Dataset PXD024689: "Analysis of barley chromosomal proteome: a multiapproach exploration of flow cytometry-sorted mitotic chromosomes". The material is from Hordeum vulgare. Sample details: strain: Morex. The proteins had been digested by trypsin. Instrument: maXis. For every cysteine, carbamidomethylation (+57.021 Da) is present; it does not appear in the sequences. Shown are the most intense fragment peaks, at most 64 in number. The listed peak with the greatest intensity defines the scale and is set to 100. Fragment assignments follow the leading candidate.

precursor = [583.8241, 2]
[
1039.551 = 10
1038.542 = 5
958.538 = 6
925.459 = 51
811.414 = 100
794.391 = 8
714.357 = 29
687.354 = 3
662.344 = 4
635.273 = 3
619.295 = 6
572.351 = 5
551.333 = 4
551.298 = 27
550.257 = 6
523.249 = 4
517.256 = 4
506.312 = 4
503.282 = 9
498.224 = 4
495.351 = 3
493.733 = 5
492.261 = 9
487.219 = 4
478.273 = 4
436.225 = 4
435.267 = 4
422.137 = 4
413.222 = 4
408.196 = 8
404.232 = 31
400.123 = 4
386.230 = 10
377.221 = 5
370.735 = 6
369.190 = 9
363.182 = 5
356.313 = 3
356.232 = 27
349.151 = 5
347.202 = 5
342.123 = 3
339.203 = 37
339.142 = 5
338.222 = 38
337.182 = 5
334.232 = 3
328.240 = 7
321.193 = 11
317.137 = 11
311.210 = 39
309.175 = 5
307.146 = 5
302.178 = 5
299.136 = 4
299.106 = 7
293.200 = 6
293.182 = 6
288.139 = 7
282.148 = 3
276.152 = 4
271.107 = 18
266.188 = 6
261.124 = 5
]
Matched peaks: 347.20 [y_3] | 404.23 [y_4] | 551.30 [y_5] | 276.15 [y_5²⁺] | 714.36 [y_6] | 811.41 [y_7] | 925.46 [y_8] | 1038.54 [y_9] | 356.23 [b_3] | 794.39 [y_7-NH3] | 338.22 [b_3-H2O] | 339.20 [b_3-NH3] | 435.27 [b_4-H2O] | 328.24 [a_3] | 261.12 [PY internal] | 408.20 [PYF internal]
Proposed peptide: KLNPYFGTAR, very high, 99%
PTMs: none
Monoisotopic mass: 1165.6244 Da
Matched intensity: 56%
Bond coverage: 7 of 9
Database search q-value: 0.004
Specificity: one end was not made by the enzyme